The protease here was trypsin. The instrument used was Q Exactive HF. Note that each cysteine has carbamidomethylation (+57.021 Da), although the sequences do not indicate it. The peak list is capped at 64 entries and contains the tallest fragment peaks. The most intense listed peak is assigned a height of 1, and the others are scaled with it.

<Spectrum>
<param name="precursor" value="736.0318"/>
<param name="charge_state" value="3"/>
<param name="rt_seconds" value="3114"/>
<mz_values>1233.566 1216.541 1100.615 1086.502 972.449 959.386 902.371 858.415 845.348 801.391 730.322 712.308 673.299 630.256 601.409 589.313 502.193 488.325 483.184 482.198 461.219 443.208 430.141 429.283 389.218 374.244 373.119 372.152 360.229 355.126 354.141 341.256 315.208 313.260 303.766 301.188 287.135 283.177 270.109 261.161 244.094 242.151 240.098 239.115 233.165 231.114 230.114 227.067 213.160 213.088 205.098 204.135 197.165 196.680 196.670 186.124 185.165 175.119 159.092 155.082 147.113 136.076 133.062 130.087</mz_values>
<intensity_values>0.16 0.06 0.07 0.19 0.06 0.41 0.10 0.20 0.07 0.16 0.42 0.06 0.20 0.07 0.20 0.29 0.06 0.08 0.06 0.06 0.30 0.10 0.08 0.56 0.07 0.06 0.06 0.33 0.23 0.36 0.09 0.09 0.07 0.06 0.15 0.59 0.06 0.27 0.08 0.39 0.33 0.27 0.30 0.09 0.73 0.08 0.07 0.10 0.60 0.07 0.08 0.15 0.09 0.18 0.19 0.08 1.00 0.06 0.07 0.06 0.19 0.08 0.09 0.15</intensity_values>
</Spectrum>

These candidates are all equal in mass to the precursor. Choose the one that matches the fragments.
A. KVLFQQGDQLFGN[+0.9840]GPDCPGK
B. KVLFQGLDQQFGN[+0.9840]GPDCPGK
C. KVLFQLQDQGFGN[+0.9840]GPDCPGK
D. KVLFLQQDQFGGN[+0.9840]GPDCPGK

D, which is KVLFLQQDQFGGN[+0.9840]GPDCPGK. Number of matched b and y ions: 11 for A, 11 for B, 12 for C and 14 for D.

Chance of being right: 0.90
Peak annotations: 130.09 y1-NH3 | 147.11 y1 | 186.12 y2-H2O | 204.14 y2 | 231.11 y4++ | 270.11 internal N[+0.9840]GP | 283.18 y3-H2O | 301.19 y3 | 313.26 a3 | 341.26 b3 | 360.23 internal VLF | 372.15 internal QQD | 373.12 internal PDC | 374.24 internal LFL | 389.22 internal FLQ | 430.14 internal GPDC | 443.21 y4-H2O | 461.22 y4 | 488.33 b4 | 601.41 b5 | 673.30 y6 | 712.31 y7-H2O | 730.32 y7 | 845.35 y8 | 902.37 y9 | 959.39 y10 | 1100.62 b9